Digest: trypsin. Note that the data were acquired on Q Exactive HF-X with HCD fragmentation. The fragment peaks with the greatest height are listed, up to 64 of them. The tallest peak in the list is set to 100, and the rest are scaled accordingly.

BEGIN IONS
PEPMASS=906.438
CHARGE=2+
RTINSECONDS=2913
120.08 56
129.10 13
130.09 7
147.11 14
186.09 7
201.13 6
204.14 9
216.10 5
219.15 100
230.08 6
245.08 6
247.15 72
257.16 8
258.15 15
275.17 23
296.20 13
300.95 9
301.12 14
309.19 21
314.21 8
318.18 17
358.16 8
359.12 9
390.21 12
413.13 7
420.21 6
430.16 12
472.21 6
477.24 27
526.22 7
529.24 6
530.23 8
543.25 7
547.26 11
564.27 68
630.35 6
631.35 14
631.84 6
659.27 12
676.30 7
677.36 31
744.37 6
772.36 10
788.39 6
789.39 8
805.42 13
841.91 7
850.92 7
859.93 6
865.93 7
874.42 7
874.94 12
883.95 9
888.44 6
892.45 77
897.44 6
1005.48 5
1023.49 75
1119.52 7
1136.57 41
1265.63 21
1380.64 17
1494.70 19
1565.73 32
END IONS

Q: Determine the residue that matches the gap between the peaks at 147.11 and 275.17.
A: The residue matching the gap of 128.06 is glutamine (Q), residue mass 128.06.

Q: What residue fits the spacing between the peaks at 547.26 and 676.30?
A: Spacing 129.04 -> glutamate (E), residue mass 129.04.

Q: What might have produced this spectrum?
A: FVANDELMSQISSDQK
ID confidence: firm, 99%

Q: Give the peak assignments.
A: y1 at 147.11 | y2 at 275.17 | y3 at 390.21 | y4 at 477.24 | y5 at 564.27 | y6 at 677.36 | y7 at 805.42 | y8 at 892.45 | y9 at 1023.49 | y10 at 1136.57 | y11 at 1265.63 | y12 at 1380.64 | y13 at 1494.70 | y14 at 1565.73 | b2 at 247.15 | b3 at 318.18 | b5 at 547.26 | b6 at 676.30 | b7 at 789.39 | y1-H2O at 129.10 | y1-NH3 at 130.09 | y2-H2O at 257.16 | y2-NH3 at 258.15 | y7-NH3 at 788.39 | y9-H2O at 1005.48 | b5-NH3 at 530.23 | b7-NH3 at 772.36 | a2 at 219.15 | parent-H2O++ at 897.44 | int. AN at 186.09 | int. IS at 201.13 | int. SQ at 216.10 | int. ND at 230.08 | int. DE at 245.08 | int. AND at 301.12 | int. DEL at 358.16 | int. NDE at 359.12 | int. ANDE at 430.16 | int. NDEL at 472.21 | imm(F) at 120.08

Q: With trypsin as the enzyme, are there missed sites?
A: Missed cleavages: none.

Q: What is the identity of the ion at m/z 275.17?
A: What appears at m/z 275.17 is y2, namely the last 2 residues (QK), charge 1+.

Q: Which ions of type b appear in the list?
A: b2, b3, b5, b6 and b7.